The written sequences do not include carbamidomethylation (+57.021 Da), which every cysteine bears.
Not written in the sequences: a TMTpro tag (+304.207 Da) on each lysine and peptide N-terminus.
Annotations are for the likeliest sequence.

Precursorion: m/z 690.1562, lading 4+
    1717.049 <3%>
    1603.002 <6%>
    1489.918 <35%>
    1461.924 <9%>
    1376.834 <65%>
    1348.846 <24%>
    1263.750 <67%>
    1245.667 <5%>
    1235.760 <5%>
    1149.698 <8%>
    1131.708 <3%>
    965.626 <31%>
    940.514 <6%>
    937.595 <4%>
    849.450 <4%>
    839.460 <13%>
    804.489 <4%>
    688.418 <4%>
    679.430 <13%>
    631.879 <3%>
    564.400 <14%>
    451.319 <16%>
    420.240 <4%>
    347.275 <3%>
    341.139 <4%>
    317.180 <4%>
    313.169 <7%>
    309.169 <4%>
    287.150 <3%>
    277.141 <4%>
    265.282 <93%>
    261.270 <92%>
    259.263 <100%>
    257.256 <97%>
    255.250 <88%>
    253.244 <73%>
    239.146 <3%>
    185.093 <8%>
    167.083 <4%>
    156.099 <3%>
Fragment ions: 1263.750 is b6, 1376.834 is b7, 1489.918 is b8, 965.626 is b3, 1348.846 is a7, 451.319 is y1, 564.400 is y2, 839.460 is y4, 679.430 is y3, 1461.924 is a8, 1149.698 is b5, 1603.002 is b9, 940.514 is y5, 1235.760 is a6, 420.240 is b1, 1717.049 is b10, 1131.708 is b5-H2O
Rank 1: DLKPSNLLLNTTCDLK (confidence 80%); alternatively DLKPSNLLINTTCDLK (confidence 15%)
Neutral mass: 2756.596 Da

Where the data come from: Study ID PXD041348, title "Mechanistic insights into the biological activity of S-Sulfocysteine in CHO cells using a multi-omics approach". The sample was prepared from Cricetulus griseus. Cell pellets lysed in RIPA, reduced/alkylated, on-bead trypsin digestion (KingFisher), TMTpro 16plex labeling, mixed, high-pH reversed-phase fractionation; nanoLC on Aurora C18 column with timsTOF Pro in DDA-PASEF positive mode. Experimental condition: run type: fraction series; strain: CHO-K1 GS; material: cells; extract: tryptic peptides, high pH reversed-phase fraction; fraction: fraction 4. The sample was digested using trypsin. The mass spectrometer used for acquisition was timsTOF Pro.